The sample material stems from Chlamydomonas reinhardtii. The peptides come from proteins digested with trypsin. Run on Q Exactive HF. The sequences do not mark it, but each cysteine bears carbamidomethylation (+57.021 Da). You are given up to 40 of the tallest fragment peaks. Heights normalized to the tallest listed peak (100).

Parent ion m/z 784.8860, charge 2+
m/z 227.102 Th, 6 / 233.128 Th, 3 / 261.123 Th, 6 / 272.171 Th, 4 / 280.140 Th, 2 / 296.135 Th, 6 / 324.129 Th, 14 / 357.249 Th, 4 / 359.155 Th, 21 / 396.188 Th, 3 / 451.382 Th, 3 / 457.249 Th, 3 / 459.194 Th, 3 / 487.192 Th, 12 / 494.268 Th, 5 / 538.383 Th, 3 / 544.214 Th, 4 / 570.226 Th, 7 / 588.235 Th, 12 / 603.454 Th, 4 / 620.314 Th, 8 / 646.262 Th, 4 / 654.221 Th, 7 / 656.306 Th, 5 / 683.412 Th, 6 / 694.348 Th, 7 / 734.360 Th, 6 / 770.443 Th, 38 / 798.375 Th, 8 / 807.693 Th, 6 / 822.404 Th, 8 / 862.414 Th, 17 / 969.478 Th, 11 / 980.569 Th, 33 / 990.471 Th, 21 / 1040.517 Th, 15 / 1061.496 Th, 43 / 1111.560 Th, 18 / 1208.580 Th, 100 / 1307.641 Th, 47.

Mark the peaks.
359.155 (y3 +PEN), 280.140 (b3 +AAH), 494.268 (b5 +IT), 694.348 (b7 +AE), 822.404 (b8 +Q), 969.478 (b9 +F), 1040.517 (b10 +A), 1111.560 (b11 +A)

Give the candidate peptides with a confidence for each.
AAHITAEQFAAVPEN
Confidence: 0.99
Close rivals: none found

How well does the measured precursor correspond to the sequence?
From the calculated m/z, 784.8888, an error of -3.6 ppm follows.

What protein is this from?
RRM domain-containing protein (CHLRE_16g695450v5, A0A2K3CSA5), residues 611 to 625.